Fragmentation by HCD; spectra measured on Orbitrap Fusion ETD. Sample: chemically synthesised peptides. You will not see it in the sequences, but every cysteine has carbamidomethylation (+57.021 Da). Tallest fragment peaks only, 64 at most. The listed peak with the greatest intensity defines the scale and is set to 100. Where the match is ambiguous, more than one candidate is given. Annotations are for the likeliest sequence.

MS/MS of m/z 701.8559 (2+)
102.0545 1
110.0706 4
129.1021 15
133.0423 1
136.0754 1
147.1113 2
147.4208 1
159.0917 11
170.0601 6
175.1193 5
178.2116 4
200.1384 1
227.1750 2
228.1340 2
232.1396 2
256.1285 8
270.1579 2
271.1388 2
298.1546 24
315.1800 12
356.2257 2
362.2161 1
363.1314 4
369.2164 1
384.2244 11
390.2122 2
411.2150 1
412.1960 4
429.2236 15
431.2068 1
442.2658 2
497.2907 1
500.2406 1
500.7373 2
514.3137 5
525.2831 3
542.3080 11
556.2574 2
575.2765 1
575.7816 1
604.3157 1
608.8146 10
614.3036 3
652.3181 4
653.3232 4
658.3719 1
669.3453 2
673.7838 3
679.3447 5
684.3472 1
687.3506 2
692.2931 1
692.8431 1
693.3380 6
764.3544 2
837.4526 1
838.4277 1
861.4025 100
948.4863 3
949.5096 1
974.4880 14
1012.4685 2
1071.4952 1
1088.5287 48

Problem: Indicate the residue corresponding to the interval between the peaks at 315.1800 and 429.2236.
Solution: That is a gap of 114.0436, so it matches asparagine (N) (residue mass 114.0429).

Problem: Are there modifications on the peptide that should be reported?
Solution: The answer is no.

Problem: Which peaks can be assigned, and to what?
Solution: y1 at 175.12, y2 at 232.14, y5 at 604.32, y6 at 764.35, y7 at 861.40, y7++ at 431.21, y8 at 974.49, y9 at 1088.53, y10++ at 608.81, b2 at 315.18, b3 at 429.22, b4 at 542.31, y9-NH3 at 1071.50, b2-NH3 at 298.15, b3-H2O at 411.22, b3-NH3 at 412.20, b4-NH3 at 525.28, a4 at 514.31, parent-H2O++ at 692.84, parent-NH3++ at 693.34, int(NI-CO) at 200.14, int(NI) at 228.13, int(KNI) at 356.23, immonium C(cam) at 133.04, immonium W at 159.09

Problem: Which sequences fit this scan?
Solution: WKNIPCSWVGR (high)